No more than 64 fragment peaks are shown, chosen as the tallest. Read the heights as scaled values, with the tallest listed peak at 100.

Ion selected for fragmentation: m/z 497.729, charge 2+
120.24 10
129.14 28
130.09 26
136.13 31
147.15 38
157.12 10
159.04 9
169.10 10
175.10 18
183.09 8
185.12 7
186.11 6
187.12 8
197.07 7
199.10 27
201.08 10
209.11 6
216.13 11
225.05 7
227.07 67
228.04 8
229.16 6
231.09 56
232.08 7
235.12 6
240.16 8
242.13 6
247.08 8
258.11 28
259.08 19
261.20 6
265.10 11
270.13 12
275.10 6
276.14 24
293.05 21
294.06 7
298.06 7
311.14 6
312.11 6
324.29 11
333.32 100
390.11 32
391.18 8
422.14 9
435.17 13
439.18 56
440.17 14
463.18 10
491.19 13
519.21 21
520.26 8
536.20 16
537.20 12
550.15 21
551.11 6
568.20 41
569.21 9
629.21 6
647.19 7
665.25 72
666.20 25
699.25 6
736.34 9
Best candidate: [Ammonia-loss]-QFAPEYEK
ID confidence: 99%
Other candidates: none close
Modified residues: ammonia loss on the N-terminus
Calculated monoisotopic mass: 993.4444 Da
Bonds covered: 6 of 7
Source protein: Protein disulfide-isomerase A4 (Pdia4, P38659)
Position in protein: 94-101
Species: Rattus norvegicus
Measured neutral mass: 993.443 Da
Annotated peaks: y1 147.15, y2 276.14, y3 439.18, y4 568.20, y5 665.25, y5^2 333.32, y6 736.34, y1-18 129.14, y2-18 258.11, y3-17 422.14, y5-18 647.19, b2-17 242.13, b3-18 312.11, a2 231.09, imm Y 136.13, y3 M+1 440.17, y4 M+1 569.21, y5 M+1 666.20

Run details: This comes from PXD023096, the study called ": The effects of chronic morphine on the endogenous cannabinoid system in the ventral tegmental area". The sample analysed here came from Rattus norvegicus. MS/MS acquired on Orbitrap Fusion Lumos. Fragment masses are of low resolution, good to about 0.5 m/z.